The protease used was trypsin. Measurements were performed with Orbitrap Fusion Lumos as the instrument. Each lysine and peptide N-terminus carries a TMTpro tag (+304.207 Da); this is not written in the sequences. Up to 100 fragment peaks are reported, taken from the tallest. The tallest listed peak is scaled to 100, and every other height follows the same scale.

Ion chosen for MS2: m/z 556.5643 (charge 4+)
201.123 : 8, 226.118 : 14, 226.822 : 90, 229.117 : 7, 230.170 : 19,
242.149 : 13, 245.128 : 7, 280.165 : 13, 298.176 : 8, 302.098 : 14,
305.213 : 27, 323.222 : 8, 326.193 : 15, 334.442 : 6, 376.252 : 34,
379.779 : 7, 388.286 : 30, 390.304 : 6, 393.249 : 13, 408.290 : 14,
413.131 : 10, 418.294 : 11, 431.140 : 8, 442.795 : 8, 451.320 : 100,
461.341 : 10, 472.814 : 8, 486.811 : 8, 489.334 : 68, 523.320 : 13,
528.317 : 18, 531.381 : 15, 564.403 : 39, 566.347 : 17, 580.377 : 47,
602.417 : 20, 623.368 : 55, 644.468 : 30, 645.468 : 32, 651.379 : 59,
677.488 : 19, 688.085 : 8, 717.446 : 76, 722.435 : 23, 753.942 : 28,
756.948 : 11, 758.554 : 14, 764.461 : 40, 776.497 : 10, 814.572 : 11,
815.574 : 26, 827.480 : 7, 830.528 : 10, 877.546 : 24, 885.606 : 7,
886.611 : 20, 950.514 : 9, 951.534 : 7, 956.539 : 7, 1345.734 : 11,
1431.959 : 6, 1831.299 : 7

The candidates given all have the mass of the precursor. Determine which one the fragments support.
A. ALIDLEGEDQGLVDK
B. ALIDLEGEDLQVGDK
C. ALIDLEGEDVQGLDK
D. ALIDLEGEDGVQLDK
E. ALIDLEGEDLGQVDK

Best fit: B
Series b and y, matched ions: 7 for A, 9 for B, 7 for C, 7 for D and 7 for E.

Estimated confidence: high
Ions assigned:
- 451.320: y1
- 566.347: y2
- 623.368: y3
- 722.435: y4
- 376.252: b1
- 489.334: b2
- 602.417: b3
- 717.446: b4
- 830.528: b5
- 461.341: a2
- 302.098: internal-GED
- 431.140: internal-EGED
- 305.213: cleaved tag